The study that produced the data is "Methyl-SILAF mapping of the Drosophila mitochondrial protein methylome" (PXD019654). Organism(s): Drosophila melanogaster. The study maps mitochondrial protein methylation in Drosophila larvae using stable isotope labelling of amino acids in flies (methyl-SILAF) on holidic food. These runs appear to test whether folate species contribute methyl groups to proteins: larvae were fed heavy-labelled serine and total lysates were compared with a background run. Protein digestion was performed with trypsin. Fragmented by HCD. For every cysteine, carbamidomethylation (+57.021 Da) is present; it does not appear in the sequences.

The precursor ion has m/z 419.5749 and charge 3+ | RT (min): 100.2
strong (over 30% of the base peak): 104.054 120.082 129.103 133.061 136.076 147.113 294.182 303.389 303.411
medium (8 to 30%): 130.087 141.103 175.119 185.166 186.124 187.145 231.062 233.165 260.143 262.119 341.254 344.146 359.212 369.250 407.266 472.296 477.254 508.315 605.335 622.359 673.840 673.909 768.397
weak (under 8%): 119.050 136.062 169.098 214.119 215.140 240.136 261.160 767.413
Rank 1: MKVIYNTLFK (almost certain, 99%)
Modified residues: none | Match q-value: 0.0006
Labelled peaks: 104.05 imm(M) | 120.08 imm(F) | 129.10 y1-H2O | 130.09 y1-NH3 | 136.08 imm(Y) | 147.11 y1 | 187.15 int. TL-CO | 215.14 int. TL | 233.17 int. LF-CO | 260.14 b2 | 261.16 int. LF | 294.18 y2 | 341.25 int. KVI | 359.21 b3 | 407.27 y3 | 472.30 b4 | 508.32 y4 | 605.34 y5-NH3 | 622.36 y5 | 767.41 y6-H2O | 768.40 y6-NH3